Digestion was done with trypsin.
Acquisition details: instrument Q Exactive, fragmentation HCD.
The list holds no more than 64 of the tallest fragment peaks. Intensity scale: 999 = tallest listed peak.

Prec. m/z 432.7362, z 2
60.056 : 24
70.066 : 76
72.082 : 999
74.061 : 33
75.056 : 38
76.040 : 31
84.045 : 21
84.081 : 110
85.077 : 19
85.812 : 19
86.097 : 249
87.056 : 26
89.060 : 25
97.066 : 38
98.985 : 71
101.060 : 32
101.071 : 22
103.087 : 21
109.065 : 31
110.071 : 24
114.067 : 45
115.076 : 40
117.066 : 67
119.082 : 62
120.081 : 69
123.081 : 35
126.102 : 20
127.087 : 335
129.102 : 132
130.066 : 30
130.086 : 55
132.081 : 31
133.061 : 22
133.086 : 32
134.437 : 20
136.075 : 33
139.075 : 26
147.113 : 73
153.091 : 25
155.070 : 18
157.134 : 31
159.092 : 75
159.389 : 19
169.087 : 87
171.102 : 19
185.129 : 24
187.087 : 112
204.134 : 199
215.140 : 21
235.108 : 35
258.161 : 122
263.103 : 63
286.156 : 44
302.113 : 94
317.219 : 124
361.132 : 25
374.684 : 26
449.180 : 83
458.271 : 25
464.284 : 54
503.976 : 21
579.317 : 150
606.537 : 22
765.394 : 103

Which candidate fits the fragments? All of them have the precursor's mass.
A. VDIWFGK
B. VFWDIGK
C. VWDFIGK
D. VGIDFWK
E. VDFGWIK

Answer: C, VWDFIGK. The matched b and y ions number 3 for A, 4 for B, 7 for C, 2 for D and 2 for E.

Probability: 0.99
Fragment ions: 147.113 -> y1 +K | 204.134 -> y2 +G | 317.219 -> y3 +I | 464.284 -> y4 +F | 579.317 -> y5 +D | 765.394 -> y6 +W | 286.156 -> b2 +VW | 129.102 -> y1-H2O | 130.086 -> y1-NH3 | 374.684 -> y6-NH3^2 | 258.161 -> a2 | 235.108 -> int DF-CO | 263.103 -> int DF | 302.113 -> int WD | 449.180 -> int WDF | 72.082 -> Imm-V | 84.081 -> Imm-K-NH3 | 86.097 -> Imm-L/I | 120.081 -> Imm-F | 159.092 -> Imm-W